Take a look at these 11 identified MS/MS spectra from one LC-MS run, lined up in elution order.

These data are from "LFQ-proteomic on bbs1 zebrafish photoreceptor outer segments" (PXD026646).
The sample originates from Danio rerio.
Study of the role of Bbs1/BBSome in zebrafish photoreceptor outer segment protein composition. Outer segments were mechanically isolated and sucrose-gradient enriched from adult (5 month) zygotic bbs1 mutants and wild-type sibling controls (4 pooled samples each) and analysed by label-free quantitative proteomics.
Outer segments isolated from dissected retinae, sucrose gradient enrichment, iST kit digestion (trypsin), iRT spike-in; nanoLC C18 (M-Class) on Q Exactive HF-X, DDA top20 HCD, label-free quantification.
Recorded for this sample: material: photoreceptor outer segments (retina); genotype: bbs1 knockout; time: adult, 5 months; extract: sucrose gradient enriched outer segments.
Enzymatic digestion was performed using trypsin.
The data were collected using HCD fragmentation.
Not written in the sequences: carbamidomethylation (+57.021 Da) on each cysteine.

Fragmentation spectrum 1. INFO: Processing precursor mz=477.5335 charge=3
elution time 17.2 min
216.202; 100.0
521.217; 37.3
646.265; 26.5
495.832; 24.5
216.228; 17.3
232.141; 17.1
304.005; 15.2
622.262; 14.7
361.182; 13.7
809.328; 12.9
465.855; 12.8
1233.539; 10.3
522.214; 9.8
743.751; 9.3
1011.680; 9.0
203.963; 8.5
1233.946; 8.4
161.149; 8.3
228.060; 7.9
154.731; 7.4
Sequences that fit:
* KTDEGDYTCEGR 90%
PTMs: only the fixed ones; Calculated monoisotopic mass: 1429.5780 Da; Organism: Danio rerio; Measured neutral mass: 1429.579 Da
What each peak is: y2 (232.141), y3 (361.182), y4 (521.217), y5 (622.262), b6 (646.265), b7 (809.328)

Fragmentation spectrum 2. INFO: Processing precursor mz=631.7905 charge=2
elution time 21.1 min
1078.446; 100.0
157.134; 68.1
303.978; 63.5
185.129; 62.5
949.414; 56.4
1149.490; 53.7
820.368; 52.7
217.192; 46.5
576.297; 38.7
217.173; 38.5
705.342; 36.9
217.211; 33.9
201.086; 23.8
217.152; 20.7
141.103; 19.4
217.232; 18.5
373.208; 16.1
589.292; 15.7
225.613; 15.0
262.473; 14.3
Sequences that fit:
* LAEEDESEGGVK 99%
PTMs: none; Calculated monoisotopic mass: 1261.5674 Da; Measured neutral mass: 1261.566 Da
What each peak is: y6 (576.297), y7 (705.342), y8 (820.368), y9 (949.414), y10 (1078.446), y11 (1149.490), b2 (185.129), a2 (157.134), AE internal (201.086)

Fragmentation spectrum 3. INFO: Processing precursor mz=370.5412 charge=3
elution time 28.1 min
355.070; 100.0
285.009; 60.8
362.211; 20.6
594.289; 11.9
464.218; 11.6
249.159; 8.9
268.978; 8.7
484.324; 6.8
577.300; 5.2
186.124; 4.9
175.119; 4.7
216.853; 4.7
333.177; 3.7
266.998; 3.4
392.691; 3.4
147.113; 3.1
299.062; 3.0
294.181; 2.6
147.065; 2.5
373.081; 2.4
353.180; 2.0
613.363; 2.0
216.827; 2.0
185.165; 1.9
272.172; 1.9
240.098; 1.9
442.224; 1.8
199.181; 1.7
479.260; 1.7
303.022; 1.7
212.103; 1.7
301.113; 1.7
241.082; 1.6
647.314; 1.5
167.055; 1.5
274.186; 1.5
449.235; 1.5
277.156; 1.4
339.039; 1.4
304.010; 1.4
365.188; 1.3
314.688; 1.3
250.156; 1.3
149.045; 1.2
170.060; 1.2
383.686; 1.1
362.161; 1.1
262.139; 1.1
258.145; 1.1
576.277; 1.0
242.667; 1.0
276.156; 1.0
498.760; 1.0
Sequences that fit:
* IVLHSEHFK 90%
PTMs: none; Calculated monoisotopic mass: 1108.6029 Da; Organism: Danio rerio; Measured neutral mass: 1108.602 Da
What each peak is: y1 (147.113), y2 (294.181), y5 (647.314), y6++ (392.691), y7++ (449.235), y2-NH3 (277.156), y6-H2O++ (383.686), a2 (185.165)

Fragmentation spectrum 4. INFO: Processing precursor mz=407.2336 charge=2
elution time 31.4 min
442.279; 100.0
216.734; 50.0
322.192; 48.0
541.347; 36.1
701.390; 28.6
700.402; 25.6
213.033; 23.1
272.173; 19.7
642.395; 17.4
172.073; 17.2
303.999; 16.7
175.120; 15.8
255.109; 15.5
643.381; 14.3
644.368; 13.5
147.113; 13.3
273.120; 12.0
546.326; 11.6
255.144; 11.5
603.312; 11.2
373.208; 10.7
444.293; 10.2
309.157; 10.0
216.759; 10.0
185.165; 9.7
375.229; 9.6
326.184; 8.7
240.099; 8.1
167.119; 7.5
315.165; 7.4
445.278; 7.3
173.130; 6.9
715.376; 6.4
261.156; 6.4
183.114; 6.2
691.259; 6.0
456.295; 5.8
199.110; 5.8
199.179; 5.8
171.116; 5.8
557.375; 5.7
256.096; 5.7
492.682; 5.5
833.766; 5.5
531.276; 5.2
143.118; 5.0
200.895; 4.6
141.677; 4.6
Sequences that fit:
* GNTVGLPR 99%
PTMs: none; Calculated monoisotopic mass: 812.4505 Da; Organism: Danio rerio; Measured neutral mass: 812.453 Da
What each peak is: y1 (175.120), y2 (272.173), y4 (442.279), y5 (541.347), y6 (642.395), b2 (172.073), b3 (273.120), y2-NH3 (255.144), b3-H2O (255.109), b3-NH3 (256.096), NTV internal (315.165)

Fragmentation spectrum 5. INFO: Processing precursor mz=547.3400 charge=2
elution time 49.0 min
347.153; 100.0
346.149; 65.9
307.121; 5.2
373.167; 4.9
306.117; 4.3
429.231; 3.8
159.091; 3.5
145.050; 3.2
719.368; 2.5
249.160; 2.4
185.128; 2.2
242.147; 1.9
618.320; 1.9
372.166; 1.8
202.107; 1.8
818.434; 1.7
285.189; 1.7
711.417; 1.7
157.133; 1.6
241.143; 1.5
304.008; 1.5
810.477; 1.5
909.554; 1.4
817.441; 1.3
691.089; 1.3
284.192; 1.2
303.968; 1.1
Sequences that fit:
* LAVVQLHVSK 90%
PTMs: none; Calculated monoisotopic mass: 1092.6655 Da; Organism: Danio rerio; Measured neutral mass: 1092.665 Da
What each peak is: y6 (711.417), y7 (810.477), y8 (909.554), b2 (185.128), b3 (284.192), a2 (157.133)

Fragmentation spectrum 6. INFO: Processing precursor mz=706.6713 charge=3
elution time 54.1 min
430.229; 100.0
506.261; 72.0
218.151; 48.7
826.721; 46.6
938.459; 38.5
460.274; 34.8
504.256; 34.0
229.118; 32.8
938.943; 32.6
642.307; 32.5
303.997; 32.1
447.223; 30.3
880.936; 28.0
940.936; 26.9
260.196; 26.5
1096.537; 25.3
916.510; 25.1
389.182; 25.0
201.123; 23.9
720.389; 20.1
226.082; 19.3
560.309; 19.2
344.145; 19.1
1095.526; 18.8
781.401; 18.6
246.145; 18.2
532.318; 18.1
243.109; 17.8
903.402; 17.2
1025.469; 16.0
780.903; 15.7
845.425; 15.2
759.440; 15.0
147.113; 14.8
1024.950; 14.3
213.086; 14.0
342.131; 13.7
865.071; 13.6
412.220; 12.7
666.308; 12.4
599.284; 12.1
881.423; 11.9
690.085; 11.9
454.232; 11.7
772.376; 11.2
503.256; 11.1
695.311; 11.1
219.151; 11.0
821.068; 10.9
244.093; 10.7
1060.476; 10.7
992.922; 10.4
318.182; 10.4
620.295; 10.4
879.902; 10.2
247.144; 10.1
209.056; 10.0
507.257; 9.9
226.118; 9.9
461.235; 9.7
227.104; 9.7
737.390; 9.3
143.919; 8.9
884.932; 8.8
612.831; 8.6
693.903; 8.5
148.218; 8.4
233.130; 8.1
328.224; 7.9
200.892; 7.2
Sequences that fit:
* NQDAESGEQDKPVPDITFK 90%
PTMs: none; Calculated monoisotopic mass: 2116.9913 Da; Organism: Danio rerio; Measured neutral mass: 2116.992 Da
What each peak is: y1 (147.113), y6 (720.389), y8 (916.510), y13++ (737.390), y14++ (780.903), y15++ (845.425), y16++ (880.936), y17++ (938.459), b2 (243.109), y4-NH3++ (246.145), y14-NH3++ (772.376), b2-NH3 (226.082), y14++ M+1 (781.401)

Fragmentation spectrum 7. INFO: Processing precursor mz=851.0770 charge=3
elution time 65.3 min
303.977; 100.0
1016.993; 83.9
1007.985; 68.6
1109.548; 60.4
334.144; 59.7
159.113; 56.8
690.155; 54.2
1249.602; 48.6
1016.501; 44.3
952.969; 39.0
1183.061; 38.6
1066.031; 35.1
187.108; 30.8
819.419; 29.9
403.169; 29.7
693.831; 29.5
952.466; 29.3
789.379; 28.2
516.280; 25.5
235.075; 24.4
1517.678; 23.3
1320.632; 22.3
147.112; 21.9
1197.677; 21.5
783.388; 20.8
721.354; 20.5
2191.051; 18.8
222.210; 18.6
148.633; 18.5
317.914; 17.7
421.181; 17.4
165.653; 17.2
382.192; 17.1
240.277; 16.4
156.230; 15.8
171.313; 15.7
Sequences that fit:
* SVM[Oxidation]SVQSSLVMHPINAYGTEEQK 90%
PTMs: oxidation on M3; Calculated monoisotopic mass: 2550.2094 Da; Measured neutral mass: 2550.209 Da
What each peak is: y1 (147.112), y11 (1249.602), y12++ (693.831), y13 (1517.678), y17++ (952.466), y18++ (1016.501), y19++ (1066.031), y20++ (1109.548), y21++ (1183.061), b2 (187.108), b3 (334.144), b4 (421.181), y18-NH3++ (1007.985), b4-H2O (403.169), a2 (159.113), M[Oxidation]S internal (235.075), y17++ M+1 (952.969)

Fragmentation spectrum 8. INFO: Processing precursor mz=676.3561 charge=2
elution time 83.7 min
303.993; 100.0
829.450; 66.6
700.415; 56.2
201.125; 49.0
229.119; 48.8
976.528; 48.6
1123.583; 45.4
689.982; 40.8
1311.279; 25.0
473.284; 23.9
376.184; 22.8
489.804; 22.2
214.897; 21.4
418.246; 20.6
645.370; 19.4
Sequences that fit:
* EVFFELNGQLR 99%
PTMs: none; Calculated monoisotopic mass: 1350.6932 Da; Measured neutral mass: 1350.698 Da
What each peak is: y4 (473.284), y6 (700.415), y7 (829.450), y8 (976.528), y9 (1123.583), b2 (229.119), b3 (376.184), a2 (201.125)

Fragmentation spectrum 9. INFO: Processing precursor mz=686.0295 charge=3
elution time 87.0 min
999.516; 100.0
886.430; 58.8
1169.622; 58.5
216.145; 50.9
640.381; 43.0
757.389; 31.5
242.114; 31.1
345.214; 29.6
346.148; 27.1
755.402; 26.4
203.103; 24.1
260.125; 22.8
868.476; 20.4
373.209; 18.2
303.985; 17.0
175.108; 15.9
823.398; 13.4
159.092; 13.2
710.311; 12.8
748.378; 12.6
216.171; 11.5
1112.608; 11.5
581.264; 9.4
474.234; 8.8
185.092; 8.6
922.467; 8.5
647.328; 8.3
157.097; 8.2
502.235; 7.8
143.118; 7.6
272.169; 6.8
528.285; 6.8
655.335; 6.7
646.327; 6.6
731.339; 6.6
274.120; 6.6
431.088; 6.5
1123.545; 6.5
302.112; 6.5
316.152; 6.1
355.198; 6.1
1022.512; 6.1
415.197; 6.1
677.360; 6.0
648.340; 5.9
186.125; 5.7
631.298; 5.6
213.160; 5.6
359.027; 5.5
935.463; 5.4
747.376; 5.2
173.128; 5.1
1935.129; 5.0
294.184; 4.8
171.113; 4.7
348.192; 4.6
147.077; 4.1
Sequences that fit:
* LVLPVGPEGGSQVLEQYDR 90%
PTMs: none; Calculated monoisotopic mass: 2055.0637 Da; Organism: Danio rerio; Measured neutral mass: 2055.067 Da
What each peak is: y4 (581.264), y5 (710.311), y6 (823.398), y7 (922.467), b2 (213.160)
Further peaks fit a co-eluting peptide: TTGIIETQFSFK/2 at m/z 686.36, with b2 (203.103), b3 (260.125), y2 (294.184), b4 (373.209), y4 (528.285), y6 (757.389), y7 (886.430), y8 (999.516), y10 (1169.622)

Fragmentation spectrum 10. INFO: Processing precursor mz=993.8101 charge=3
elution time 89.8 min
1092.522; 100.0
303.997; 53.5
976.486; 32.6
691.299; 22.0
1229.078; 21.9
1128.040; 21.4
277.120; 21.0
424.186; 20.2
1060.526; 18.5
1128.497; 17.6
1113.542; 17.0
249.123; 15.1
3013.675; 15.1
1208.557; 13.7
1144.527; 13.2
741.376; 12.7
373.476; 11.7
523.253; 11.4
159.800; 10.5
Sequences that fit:
* EFFVTTAPWGVM[Oxidation]EQQVHPELNGGAYR 90%
PTMs: oxidation on M12; Calculated monoisotopic mass: 2978.4021 Da; Measured neutral mass: 2978.408 Da
What each peak is: y9 (976.486), y10 (1113.542), y19++ (1092.522), y20++ (1128.040), b2 (277.120), b3 (424.186), b4 (523.253), b21++ (1229.078), y19-CH4SO++ (1060.526), a2 (249.123)

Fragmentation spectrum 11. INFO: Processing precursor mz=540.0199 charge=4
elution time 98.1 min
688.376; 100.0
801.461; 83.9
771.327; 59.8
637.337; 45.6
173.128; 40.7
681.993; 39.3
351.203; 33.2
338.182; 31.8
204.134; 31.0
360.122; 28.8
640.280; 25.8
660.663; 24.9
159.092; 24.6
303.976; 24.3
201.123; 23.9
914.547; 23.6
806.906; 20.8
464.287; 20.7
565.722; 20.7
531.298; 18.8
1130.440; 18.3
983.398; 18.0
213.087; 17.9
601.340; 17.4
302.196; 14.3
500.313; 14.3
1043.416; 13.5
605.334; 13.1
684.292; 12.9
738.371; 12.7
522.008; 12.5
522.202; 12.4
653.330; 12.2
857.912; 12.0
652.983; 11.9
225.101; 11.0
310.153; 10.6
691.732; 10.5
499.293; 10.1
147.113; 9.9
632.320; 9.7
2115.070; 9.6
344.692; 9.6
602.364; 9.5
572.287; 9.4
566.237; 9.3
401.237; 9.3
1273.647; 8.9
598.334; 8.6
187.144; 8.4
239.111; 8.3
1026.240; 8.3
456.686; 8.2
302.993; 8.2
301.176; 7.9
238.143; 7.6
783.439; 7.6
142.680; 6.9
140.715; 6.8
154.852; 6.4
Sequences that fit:
* ISGWTHAMPDM[Oxidation]IISHLFGK 99%
PTMs: oxidation on M11; Calculated monoisotopic mass: 2156.0547 Da; Organism: Danio rerio; Measured neutral mass: 2156.050 Da
What each peak is: y1 (147.113), y2 (204.134), y3 (351.203), y4 (464.287), y5 (601.340), y5++ (301.176), y6 (688.376), y6++ (344.692), y7 (801.461), y7++ (401.237), y8 (914.547), y9++ (531.298), y11 (1273.647), y11++ (637.337), y13++ (738.371), y14++ (806.906), y17+++ (652.983), y18+++ (681.993), b2 (201.123), y7-H2O (783.439), y9-CH4SO++ (499.293), y11-CH4SO++ (605.334), a2 (173.128), PD internal (213.087), TH internal (239.111), THA internal (310.153), ISH internal (338.182), PDM[Oxidation] internal (360.122), immonium W (159.092)